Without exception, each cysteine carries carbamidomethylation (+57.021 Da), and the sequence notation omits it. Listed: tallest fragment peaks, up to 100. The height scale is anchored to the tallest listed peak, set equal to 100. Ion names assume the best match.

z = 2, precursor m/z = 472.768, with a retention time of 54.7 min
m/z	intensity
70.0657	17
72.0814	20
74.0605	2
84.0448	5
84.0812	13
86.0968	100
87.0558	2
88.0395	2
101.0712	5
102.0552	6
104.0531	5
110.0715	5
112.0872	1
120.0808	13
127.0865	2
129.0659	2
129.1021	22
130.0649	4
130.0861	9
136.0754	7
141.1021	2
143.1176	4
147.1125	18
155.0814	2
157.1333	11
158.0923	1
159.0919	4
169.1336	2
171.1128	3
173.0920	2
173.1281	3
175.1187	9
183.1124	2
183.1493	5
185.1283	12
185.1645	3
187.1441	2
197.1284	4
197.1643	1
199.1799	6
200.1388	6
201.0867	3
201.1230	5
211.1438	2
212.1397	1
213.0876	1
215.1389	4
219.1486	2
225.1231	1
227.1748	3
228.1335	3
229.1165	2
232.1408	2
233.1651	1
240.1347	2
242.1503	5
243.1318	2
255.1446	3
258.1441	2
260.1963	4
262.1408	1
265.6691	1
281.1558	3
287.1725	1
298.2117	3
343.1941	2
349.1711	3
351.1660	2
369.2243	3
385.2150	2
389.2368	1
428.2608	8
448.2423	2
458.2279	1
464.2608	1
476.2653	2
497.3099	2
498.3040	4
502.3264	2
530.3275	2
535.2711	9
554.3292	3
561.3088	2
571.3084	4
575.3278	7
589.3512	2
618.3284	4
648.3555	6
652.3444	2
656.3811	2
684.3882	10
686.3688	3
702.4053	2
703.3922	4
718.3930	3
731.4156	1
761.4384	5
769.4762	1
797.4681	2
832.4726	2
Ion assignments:
y1 +K: 147.1125
y3 +LE: 389.2368
y4 +L: 502.3264
y6 +AE: 702.4053
b2 +EL: 243.1318
y1-H2O: 129.1021
y1-NH3: 130.0861
y2-H2O: 258.1441
y6-H2O: 684.3882
y6-NH3++: 343.1941
y7-H2O: 797.4681
b2-H2O: 225.1231
a1: 102.0552
a2: 215.1389
prec-NH3++: 464.2608
E-H2O immonium: 84.0448
K-NH3 immonium: 84.0812
L/I immonium: 86.0968
Call: ELAELLEK (65%)
Likely co-fragmented peptide: LALLSVSDK, 2+, precursor 473.28. Ions: b2 185.1283, y2 262.1408, b3 298.2117, y3 349.1711, y4 448.2423, y5 535.2711, y6 648.3555, y7 761.4384, y8 832.4726

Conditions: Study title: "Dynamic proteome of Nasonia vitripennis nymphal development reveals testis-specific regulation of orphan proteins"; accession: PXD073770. The sample under study is from Nasonia vitripennis. The digesting enzyme was trypsin. Spectra from Q Exactive HF.